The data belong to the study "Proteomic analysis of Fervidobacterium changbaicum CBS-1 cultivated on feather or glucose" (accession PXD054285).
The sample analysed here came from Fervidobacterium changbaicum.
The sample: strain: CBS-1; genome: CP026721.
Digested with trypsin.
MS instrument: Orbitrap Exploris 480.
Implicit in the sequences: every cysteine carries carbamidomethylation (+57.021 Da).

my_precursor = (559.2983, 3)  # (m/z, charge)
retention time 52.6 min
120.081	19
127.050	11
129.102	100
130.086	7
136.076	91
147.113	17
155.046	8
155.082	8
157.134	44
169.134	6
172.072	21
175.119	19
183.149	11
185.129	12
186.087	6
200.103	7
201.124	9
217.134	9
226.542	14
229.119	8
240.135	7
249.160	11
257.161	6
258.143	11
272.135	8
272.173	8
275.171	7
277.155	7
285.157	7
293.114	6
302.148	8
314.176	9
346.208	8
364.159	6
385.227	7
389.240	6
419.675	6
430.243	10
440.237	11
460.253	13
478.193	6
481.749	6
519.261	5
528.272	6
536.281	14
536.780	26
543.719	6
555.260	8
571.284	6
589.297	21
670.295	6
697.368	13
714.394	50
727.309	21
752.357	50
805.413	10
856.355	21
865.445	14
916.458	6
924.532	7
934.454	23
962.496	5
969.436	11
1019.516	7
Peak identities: {"147.11": "y1 +K", "275.17": "y2 +Q", "346.21": "y3 +A", "460.25": "y4 +N", "589.30": "y5 +E", "752.36": "y6 +Y", "865.45": "y7 +L", "962.50": "y8 +P", "481.75": "y8++", "1019.52": "y9 +G", "172.07": "b2 +GN", "285.16": "b3 +L", "714.39": "b7", "924.53": "b9 +PL", "129.10": "y1-H2O", "130.09": "y1-NH3", "258.14": "y2-NH3", "571.28": "y5-H2O", "155.05": "b2-NH3", "697.37": "b7-NH3", "257.16": "a3", "155.08": "internal GP", "186.09": "internal NA", "200.10": "internal AQ", "249.16": "internal LY-CO", "277.16": "internal LY", "293.11": "internal YE", "302.15": "internal PFG", "430.24": "internal KPFG", "478.19": "internal YENA", "120.08": "Imm-F", "136.08": "Imm-Y"}
Best hit: GNLKPFGPLYENAQK
Match confidence: tentative, 50%
Other contenders: GNLKPFGPIYENAQK [tentative, 50%]
These differ only by I and L, which have the same mass.
Precursor neutral mass: 1674.873 Da